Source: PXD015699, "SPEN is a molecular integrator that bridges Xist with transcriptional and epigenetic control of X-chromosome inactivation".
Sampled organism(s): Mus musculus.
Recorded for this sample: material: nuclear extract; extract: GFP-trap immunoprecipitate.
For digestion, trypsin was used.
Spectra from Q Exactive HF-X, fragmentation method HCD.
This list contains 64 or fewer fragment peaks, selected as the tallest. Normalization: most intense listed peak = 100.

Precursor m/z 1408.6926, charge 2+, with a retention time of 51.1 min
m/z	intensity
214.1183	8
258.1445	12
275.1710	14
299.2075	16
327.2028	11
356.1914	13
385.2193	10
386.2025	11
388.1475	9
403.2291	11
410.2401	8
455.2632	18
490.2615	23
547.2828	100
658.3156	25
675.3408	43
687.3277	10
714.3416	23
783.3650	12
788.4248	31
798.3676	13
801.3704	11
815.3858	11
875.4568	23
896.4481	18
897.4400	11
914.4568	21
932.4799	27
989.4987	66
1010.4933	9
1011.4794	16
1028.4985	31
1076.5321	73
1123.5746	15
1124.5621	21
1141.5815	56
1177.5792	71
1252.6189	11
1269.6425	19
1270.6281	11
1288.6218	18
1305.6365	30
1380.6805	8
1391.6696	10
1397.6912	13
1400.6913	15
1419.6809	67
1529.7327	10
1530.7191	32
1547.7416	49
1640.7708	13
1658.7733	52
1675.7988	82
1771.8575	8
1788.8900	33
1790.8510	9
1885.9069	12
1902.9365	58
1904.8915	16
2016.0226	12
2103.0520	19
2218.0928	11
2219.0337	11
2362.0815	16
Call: VGGLQGSDSLNIQQNQTSGGSLQGSQQK
Confidence in the match: 98%
Runners-up: n/a
PTMs: none
Chemical formula: C113H190N38O46
Monoisotopic mass: 2815.3696 Da
Mass error: +0.4 ppm
Matched intensity: 89%
From protein: Transcription factor Sp1 (Sp1, O89090)
Position in protein: 361-388
Species: Mus musculus
Order not shown by the fragments: V1-G3, G6-D8, Q27-K28
Fragment ions:
214.1183	8	b3
258.1445	12	y2-NH3
275.1710	14	y2
299.2075	16	a4
327.2028	11	b4
356.1914	13	int. NIQ
385.2193	10	y3-H2O
386.2025	11	y3-NH3
388.1475	9	int. QGSD
403.2291	11	y3
410.2401	8	?
455.2632	18	b5
490.2615	23	y4
547.2828	100	y5
658.3156	25	y6-NH3
675.3408	43	y6
687.3277	10	?
714.3416	23	b8
783.3650	12	b9-H2O
788.4248	31	y7
798.3676	13	?
801.3704	11	b9
815.3858	11	?
875.4568	23	y8
896.4481	18	b10-H2O
897.4400	11	?
914.4568	21	b10
932.4799	27	y9
989.4987	66	y10
1010.4933	9	b11-H2O
1011.4794	16	b11-NH3
1028.4985	31	b11
1076.5321	73	y11
1123.5746	15	b12-H2O
1124.5621	21	b12-NH3
1141.5815	56	b12
1177.5792	71	y12
1252.6189	11	b13-NH3
1269.6425	19	b13
1270.6281	11	?
1288.6218	18	y13-NH3
1305.6365	30	y13
1380.6805	8	b14-NH3
1391.6696	10	?
1397.6912	13	b14
1400.6913	15	?
1419.6809	67	y14
1529.7327	10	y15-H2O
1530.7191	32	y15-NH3
1547.7416	49	y15
1640.7708	13	?
1658.7733	52	y16-NH3
1675.7988	82	y16
1771.8575	8	y17-NH3
1788.8900	33	y17
1790.8510	9	?
1885.9069	12	y18-NH3
1902.9365	58	y18
1904.8915	16	?
2016.0226	12	y19
2103.0520	19	y20
2218.0928	11	?
2219.0337	11	?
2362.0815	16	?